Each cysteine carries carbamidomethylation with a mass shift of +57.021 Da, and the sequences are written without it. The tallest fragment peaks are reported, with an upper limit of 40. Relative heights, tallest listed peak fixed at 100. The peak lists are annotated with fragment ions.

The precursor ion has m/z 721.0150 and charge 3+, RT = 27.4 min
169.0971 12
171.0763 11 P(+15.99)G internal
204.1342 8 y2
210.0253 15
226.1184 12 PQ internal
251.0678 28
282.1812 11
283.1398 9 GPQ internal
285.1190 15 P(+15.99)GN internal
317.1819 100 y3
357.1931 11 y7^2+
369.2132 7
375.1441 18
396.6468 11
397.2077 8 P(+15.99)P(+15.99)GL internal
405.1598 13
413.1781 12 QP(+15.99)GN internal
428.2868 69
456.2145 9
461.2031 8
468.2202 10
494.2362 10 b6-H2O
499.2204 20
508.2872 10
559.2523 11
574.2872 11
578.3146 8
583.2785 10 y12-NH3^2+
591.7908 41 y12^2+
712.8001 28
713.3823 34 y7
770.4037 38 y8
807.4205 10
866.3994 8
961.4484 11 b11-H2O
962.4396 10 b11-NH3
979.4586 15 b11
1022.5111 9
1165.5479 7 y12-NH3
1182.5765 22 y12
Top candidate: GATGPQGPQGQP(+15.99)GNQGP(+15.99)P(+15.99)GLP(+15.99)GK (0.35); something else (0.65)

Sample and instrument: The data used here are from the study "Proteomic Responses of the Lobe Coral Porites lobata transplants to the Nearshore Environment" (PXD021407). In terms of species, the sample is from Porites lobata. Sample conditions: material: coral fragment; extract: host S9 post-mitochondrial protein fraction, tryptic digest. Proteins were cut into peptides with trypsin. MS instrument: Q Exactive | fragmentation: HCD.